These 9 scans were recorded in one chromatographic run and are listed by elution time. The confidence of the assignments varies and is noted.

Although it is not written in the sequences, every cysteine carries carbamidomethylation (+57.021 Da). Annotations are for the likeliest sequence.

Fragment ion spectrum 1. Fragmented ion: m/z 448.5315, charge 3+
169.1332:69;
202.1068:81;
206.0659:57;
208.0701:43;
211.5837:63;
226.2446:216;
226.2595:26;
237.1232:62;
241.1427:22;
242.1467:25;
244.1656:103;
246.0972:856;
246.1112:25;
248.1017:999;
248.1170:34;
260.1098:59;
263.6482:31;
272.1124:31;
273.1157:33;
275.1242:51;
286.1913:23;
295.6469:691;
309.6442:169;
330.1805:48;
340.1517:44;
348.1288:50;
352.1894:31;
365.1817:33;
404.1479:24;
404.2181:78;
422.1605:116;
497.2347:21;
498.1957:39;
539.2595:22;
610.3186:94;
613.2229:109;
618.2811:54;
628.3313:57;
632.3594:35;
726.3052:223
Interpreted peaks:
mz,ion
211.58,b3++
244.17,y2
260.11,b4++
275.12,b2
309.64,b5++
404.15,b3-H2O
422.16,b3
498.20,y4
613.22,y5
618.28,b5
628.33,y6-H3PO4
726.31,y6
Top hit: HHM[Oxidation]PVIDSS[Phospho]PK
ID confidence: 0.65
Other candidates: HHM[Oxidation]PVIDS[Phospho]SPK (prob. 0.30)
The doubt is over which residue is modified.

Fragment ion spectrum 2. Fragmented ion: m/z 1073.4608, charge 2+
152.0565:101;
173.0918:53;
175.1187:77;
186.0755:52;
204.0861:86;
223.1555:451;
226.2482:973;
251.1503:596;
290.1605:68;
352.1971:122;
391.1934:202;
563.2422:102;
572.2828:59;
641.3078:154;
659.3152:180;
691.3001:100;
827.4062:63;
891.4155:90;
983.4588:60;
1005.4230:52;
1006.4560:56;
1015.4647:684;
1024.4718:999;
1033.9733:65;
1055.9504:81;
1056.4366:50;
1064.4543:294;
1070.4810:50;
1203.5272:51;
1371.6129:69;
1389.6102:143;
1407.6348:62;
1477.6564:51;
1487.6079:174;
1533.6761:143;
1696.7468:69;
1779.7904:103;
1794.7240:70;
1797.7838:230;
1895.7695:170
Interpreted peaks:
mz,ion
175.12,y1
223.16,a2
251.15,b2
352.20,b3
391.19,y3
563.24,y5
572.28,b5
641.31,b6-H2O
659.32,b6
691.30,y6
827.41,b8
891.42,y8
983.46,b10-H3PO4
1024.47,prec-H3PO4++
1064.45,prec-H2O++
1070.48,b11-H3PO4
1389.61,y14-H3PO4
1487.61,y14
1533.68,y16-H3PO4
1696.75,y17-H3PO4
1794.72,y17
1797.78,y18-H3PO4
1895.77,y18
Top hit: HITYGSPASS[Phospho]SSSIQGDSER
ID confidence: 0.25
Other candidates: HITYGSPASSS[Phospho]SSIQGDSER (prob. 0.25); HITYGSPASSSS[Phospho]SIQGDSER (prob. 0.25); HITYGSPAS[Phospho]SSSSIQGDSER (prob. 0.20)
The doubt is over which residue is modified.

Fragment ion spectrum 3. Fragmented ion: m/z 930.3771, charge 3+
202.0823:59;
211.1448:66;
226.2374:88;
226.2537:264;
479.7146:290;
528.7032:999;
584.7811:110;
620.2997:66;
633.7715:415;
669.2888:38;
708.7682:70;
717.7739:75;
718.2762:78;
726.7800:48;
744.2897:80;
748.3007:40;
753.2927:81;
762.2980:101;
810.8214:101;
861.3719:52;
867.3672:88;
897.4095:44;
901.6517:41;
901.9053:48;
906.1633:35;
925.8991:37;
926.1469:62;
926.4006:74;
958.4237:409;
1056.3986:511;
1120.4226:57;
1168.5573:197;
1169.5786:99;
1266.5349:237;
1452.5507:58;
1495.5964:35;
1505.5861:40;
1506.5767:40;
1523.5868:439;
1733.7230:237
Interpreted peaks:
mz,ion
202.08,b2
211.14,int. PL
479.71,y10-H3PO4++
528.70,y10++
584.78,y12-H3PO4++
620.30,y6
633.77,y12++
669.29,y13++
717.77,b14-H2O++
718.28,b14-H2O++ M+1
726.78,b14++
753.29,b15-H2O++
762.30,b15++
810.82,b16++
861.37,y9-H3PO4
867.37,b17++
958.42,y10-H3PO4
1056.40,y10
1120.42,b10
1168.56,y12-H3PO4
1266.53,y12
1452.55,b14
1495.60,a15
1505.59,b15-H2O
1506.58,b15-H2O M+1
1523.59,b15
1733.72,b17
Top hit: SNATSEDHDYSTSGAPLPGS[Phospho]DSAEASR
ID confidence: 0.80
Other candidates: SNATSEDHDYSTSGAPLPGSDSAEAS[Phospho]R (prob. 0.05); SNATSEDHDYSTSGAPLPGSDS[Phospho]AEASR (prob. 0.05)
The doubt is over which residue is modified.

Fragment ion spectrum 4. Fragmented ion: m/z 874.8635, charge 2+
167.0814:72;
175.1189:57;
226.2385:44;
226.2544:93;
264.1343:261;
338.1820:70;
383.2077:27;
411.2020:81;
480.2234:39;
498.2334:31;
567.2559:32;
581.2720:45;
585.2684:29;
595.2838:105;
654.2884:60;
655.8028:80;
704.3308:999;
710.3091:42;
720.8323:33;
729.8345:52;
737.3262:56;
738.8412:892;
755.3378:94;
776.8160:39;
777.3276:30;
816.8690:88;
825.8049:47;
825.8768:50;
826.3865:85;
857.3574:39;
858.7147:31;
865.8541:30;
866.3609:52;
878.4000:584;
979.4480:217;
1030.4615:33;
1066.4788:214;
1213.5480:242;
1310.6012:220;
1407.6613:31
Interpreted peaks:
mz,ion
175.12,y1
338.18,y2
585.27,b6-H3PO4
595.28,y4
655.80,y11++
704.33,y12++
710.31,y5
738.84,y13-H3PO4++
825.88,prec-H3PO4++
865.85,prec-H2O++
866.36,prec-H2O++ M+1
878.40,y7
979.45,y8
1066.48,y9
1213.55,y10
1310.60,y11
1407.66,y12
Top hit: SSS[Phospho]PPFSTPADQEYR
ID confidence: 0.90
Other candidates: S[Phospho]SSPPFSTPADQEYR (prob. 0.05)
The doubt is over which residue is modified.

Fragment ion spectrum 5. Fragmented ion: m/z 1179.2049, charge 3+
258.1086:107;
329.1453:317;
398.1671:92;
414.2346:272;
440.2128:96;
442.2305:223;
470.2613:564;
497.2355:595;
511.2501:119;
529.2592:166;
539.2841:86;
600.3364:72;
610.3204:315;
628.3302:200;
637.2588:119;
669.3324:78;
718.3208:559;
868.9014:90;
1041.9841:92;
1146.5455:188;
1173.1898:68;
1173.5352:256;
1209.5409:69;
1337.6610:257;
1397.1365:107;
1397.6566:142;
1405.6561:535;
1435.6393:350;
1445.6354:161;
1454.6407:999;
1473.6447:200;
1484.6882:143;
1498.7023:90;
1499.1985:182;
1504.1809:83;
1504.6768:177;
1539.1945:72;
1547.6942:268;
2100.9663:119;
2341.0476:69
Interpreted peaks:
mz,ion
258.11,int. AEG
329.15,b4
414.23,a5
442.23,b5
470.26,y4
497.24,y8++
511.25,b6-H2O
529.26,b6
539.28,y5-H3PO4
600.34,a7
610.32,b7-H2O
628.33,b7
637.26,y5
669.33,y12-H3PO4++
718.32,y12++
868.90,y15++
1041.98,b21-H2O++
1146.55,prec-H3PO4+++
1173.19,prec-H2O+++
1173.54,prec-NH3+++
1209.54,y10
1337.66,y12-H3PO4
1405.66,y26-H3PO4++
1435.64,y12
1445.64,y26-H2O++
1454.64,y26++
1484.69,b29-H3PO4++
1498.70,y28-H3PO4++
1499.20,y28-H3PO4++ M+1
1504.18,y27++
1504.68,y27++ M+1
1547.69,y28++
2100.97,b21
Top hit: AAEGISVPDNSQGQSDKDTSIPETDEKVS[Phospho]PPEK
ID confidence: 0.90

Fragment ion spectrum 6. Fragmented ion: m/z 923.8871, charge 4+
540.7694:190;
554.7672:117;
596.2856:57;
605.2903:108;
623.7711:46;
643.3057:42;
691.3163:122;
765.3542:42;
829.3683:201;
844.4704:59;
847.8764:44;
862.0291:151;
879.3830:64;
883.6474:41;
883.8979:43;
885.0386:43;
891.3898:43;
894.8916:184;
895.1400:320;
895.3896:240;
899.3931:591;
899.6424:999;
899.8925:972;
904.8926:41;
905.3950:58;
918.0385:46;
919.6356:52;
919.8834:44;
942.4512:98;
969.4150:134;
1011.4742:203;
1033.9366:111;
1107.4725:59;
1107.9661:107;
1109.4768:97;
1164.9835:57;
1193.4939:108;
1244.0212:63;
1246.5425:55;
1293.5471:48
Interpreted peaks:
mz,ion
554.77,b10-H3PO4++
605.29,b11-H3PO4++
623.77,y11++
643.31,b5
691.32,b13-H3PO4++
829.37,b7
862.03,b22+++
899.39,prec-H3PO4++++
899.64,prec-H3PO4++++ M+1
899.89,prec-H3PO4++++ M+2
904.89,y16++
905.40,y8-H2O
919.64,prec-NH3++++
919.88,prec-NH3++++ M+1
942.45,b8
969.42,y17++
1011.47,b9-H3PO4
1033.94,y18++
1107.47,y19++
1107.97,y19++ M+1
1109.48,y10
1164.98,y20++
1193.49,y21++
1244.02,y22++
1246.54,y11
Top hit: VEREEGELS[Phospho]PTGDFEEDNYAVHGENDM[Oxidation]EALSK
ID confidence: 0.90

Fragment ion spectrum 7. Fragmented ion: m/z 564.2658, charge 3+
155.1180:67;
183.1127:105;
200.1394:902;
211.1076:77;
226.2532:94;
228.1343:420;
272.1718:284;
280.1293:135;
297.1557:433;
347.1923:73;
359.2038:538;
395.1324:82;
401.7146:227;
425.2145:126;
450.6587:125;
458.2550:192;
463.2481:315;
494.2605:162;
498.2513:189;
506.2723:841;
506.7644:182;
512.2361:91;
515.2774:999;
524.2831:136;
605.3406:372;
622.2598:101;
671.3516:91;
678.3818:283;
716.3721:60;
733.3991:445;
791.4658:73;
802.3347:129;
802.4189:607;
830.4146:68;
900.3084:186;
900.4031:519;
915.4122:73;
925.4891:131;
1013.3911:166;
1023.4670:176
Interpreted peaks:
mz,ion
347.19,y3
450.66,b8++
494.26,y4
678.38,y6
791.47,y7
802.33,b8-H3PO4
900.31,b8
915.41,b9-H3PO4
1013.39,b9
Top hit: TGRSS[Phospho]ESDLLAFAEK
ID confidence: 0.30
Other candidates: TGRSSES[Phospho]DLLAFAEK (prob. 0.25); TGRS[Phospho]SESDLLAFAEK (prob. 0.25); T[Phospho]GRSSESDLLAFAEK (prob. 0.10)
The doubt is over which residue is modified.

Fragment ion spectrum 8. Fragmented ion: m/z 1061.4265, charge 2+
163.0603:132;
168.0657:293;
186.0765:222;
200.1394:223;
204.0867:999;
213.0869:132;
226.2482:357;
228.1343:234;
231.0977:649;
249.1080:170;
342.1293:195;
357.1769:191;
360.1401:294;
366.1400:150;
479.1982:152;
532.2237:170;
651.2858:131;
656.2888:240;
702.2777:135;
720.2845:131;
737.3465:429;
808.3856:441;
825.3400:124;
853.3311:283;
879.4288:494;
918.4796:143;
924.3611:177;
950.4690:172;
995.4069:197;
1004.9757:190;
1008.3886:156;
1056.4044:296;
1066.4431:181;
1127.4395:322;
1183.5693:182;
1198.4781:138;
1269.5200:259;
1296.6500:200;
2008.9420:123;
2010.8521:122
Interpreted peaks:
mz,ion
200.14,a2
228.13,b2
231.10,y2-H2O
249.11,y2
357.18,b3
360.14,y3-H2O
479.20,y4
532.22,y5-H2O
651.29,y6
656.29,b6-H3PO4
825.34,a7
853.33,b7
995.41,b9
1056.40,y9
1066.44,b10
1127.44,y10
1198.48,y11
1269.52,y12
Top hit: NIETS[Phospho]EVAAAM[Oxidation]EETATEET
ID confidence: 0.75
Other candidates: NIET[Phospho]SEVAAAM[Oxidation]EETATEET (prob. 0.25)
The doubt is over which residue is modified.

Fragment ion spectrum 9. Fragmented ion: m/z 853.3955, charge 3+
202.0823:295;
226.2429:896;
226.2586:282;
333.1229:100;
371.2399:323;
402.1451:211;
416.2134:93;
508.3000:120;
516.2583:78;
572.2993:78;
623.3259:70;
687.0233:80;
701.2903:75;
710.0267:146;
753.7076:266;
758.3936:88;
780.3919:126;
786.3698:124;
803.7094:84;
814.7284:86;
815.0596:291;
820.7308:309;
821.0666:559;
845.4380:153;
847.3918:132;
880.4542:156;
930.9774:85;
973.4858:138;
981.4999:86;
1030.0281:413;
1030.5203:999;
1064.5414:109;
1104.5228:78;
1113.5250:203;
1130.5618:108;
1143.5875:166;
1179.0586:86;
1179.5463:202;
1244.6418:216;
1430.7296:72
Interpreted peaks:
mz,ion
202.08,b2
333.12,b3
371.24,y3
402.15,b4-H3PO4
508.30,y4
572.30,y10++
701.29,b7-H3PO4
758.39,y6
780.39,y14++
786.37,y21+++
820.73,prec-H3PO4+++
821.07,prec-H3PO4+++ M+1
847.39,prec-H2O+++
880.45,y16++
930.98,y17++
973.49,y8
981.50,y18++
1030.03,y19++
1064.54,y20-H3PO4++
1104.52,y20-H2O++
1113.53,y20++
1143.59,y10
1244.64,y11
1430.73,y13
Top hit: NSMS[Phospho]PTTSLESVTIGQSSYHPVR
ID confidence: 0.99

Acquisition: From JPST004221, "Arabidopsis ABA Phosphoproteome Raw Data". This sample is of Arabidopsis thaliana origin. The study tracks how the Arabidopsis phosphoproteome responds to abscisic acid over time in shoots and roots. Two-week-old wild-type Col-0 seedlings were treated with 50 µM ABA for 0, 15, 30 and 90 min, with three independent biological replicates per condition. Sample details: strain: Col-0; genotype: wild type; material: root; treatment: abscisic acid (ABA); dose: 50 µM; time: 0 min; extract: phosphopeptide enrichment (HAMMOC). Proteolysis: trypsin. MS instrument: Q Exactive | fragmentation: HCD.